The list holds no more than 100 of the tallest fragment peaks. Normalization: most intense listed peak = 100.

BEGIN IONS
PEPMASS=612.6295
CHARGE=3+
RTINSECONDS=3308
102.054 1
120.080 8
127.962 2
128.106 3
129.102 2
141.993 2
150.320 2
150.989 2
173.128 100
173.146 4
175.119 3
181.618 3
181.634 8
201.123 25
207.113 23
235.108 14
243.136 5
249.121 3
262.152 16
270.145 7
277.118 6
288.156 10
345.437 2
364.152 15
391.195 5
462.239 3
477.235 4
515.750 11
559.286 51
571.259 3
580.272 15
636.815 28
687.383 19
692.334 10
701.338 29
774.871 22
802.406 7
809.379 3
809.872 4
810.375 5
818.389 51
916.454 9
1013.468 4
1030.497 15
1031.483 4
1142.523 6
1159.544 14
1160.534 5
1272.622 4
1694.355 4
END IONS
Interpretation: SLSFELENNDKPAESR, 99%
PTMs: none
Explained intensity: 91%
Bonds covered: 13 of 15
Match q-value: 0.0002
Neutral mass: 1834.867 Da
Order not shown by the fragments: S1-L2, P12-A13
Explained peaks: 175.119 is y_1, 262.152 is y_2, 391.195 is y_3, 559.286 is y_5, 687.383 is y_6, 802.406 is y_7, 916.454 is y_8, 1030.497 is y_9, 515.750 is y_9 2+, 1159.544 is y_10, 580.272 is y_10 2+, 1272.622 is y_11, 636.815 is y_11 2+, 701.338 is y_12 2+, 774.871 is y_13 2+, 818.389 is y_14 2+, 201.123 is b_2, 288.156 is b_3, 1013.468 is y_9-NH3, 1142.523 is y_10-NH3, 692.334 is y_12-H2O 2+, 809.379 is y_14-H2O 2+, 809.872 is y_14-NH3 2+, 270.145 is b_3-H2O, 173.128 is a_2, 207.113 is internal SF-CO, 235.108 is internal SF, 243.136 is internal EL, 277.118 is internal FE, 364.152 is internal SFE, 477.235 is internal LSFE, 102.054 is E immonium, 120.080 is F immonium, 810.375 is y_14-NH3 2+ iso1

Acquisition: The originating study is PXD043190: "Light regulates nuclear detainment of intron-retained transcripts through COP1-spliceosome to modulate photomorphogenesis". The sample was obtained from Arabidopsis thaliana. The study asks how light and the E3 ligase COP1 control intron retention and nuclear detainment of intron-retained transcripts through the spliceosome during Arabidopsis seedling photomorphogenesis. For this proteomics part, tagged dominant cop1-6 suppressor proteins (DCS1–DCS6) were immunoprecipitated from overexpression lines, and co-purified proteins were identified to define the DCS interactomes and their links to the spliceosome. Digest: trypsin. For these measurements the instrument was Orbitrap Fusion and fragmentation was done by HCD.